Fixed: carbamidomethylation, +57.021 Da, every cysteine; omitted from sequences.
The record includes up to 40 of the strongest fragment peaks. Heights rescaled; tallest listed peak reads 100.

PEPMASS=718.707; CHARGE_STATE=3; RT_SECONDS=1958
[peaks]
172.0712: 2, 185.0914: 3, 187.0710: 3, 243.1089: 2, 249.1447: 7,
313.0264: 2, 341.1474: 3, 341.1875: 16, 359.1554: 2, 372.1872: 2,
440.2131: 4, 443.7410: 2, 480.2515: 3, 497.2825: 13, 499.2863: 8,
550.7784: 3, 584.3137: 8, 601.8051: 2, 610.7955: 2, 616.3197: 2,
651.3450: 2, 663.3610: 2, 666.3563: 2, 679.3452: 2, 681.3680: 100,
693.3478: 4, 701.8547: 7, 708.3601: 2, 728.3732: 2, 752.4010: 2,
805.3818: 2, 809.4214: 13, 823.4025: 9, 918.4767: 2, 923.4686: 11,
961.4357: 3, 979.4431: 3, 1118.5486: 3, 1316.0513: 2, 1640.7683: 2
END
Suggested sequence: LSNGINHSPPTLNGAPSPPQR (0.90)
Chemical formula: C92H148N30O30; Theoretical neutral mass: 2153.0978 Da; Taxon: Homo sapiens; Observed mass: 2153.099 Da; Stretches of unproven order: L1-G4, I5-S8, P9-T11, P18-R21
Fragment assignments: 172.07 -> int NG | 185.09 -> int SP | 243.11 -> int NGA | 249.14 -> y4^2 | 341.19 -> y6^2 | 372.19 -> b4 | 480.25 -> y4-NH3 | 497.28 -> y4 | 550.78 -> b11-H2O^2 | 584.31 -> y5 | 616.32 -> b12^2 | 663.36 -> y6-H2O | 666.36 -> y13^2 | 681.37 -> y6 | 693.35 -> b14-NH3^2 | 701.85 -> b14^2 | 728.37 -> b15-H2O^2 | 752.40 -> y7 | 809.42 -> y8 | 823.40 -> b8 | 923.47 -> y9 | 1118.55 -> b11

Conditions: Material from Homo sapiens was analysed. MS/MS fragmentation: HCD.